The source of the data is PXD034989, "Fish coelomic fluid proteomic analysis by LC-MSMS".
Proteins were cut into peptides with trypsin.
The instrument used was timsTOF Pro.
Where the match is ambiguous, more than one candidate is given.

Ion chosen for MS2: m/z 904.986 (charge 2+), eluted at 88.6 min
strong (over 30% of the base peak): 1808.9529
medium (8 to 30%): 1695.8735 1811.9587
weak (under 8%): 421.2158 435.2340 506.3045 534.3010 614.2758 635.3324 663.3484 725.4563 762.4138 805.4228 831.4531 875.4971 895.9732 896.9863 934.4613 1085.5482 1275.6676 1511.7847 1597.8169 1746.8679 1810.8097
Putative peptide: IPSHVEVIEDMLSALR
Confidence in the match: confident, 99%
PTMs: none; Backbone bonds with an ion: 8 of 15; From protein: Anti-Mullerian hormone (amh, A0A674BJD0); Position in protein: 89-104; Order not shown by the fragments: P2-S3, D10-R16
Interpreted peaks: y7 (805.4228) | y8 (934.4613) | y11 (1275.6676) | y13 (1511.7847) | y15 (1695.8735) | b4 (435.2340) | b5 (534.3010) | b6 (663.3484) | b7 (762.4138) | b8 (875.4971) | a5 (506.3045) | prec-H2O 2+ (895.9732) | prec (1808.9529)